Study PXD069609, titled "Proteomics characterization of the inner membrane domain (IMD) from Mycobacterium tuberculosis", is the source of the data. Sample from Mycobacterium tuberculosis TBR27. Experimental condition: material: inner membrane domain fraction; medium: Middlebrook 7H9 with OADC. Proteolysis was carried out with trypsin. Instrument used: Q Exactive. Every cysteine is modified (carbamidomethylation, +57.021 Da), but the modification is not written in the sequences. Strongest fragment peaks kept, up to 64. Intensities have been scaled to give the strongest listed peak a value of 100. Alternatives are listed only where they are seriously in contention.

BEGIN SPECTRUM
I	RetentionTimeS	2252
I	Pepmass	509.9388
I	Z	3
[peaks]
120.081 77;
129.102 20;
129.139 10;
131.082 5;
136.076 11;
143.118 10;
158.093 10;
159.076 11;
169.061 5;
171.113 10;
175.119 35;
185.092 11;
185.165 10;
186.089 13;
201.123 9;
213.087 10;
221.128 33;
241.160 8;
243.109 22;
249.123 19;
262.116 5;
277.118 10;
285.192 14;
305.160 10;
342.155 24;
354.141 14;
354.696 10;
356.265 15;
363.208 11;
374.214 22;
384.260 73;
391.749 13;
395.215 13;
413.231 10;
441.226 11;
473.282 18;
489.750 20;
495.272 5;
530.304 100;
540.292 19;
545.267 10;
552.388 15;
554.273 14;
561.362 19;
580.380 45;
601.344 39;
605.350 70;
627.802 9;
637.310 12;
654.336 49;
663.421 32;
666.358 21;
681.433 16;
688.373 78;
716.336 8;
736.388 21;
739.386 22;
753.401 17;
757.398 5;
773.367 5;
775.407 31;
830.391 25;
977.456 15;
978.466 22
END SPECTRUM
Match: FGHVVNVSSAGVQAR, 99%
Elemental formula: C66H106N22O20
Observed mass: 1526.795 Da
Identified fragments:
175.119: y1
374.214: y3
473.282: y4
530.304: y5
601.344: y6
688.373: y7
775.407: y8
342.155: b3
441.226: b4
540.292: b5
654.336: b6
753.401: b7
158.093: y1-NH3
757.398: y8-H2O
637.310: b6-NH3
413.231: a4
131.082: int SA-CO
159.076: int SA
120.081: Imm-F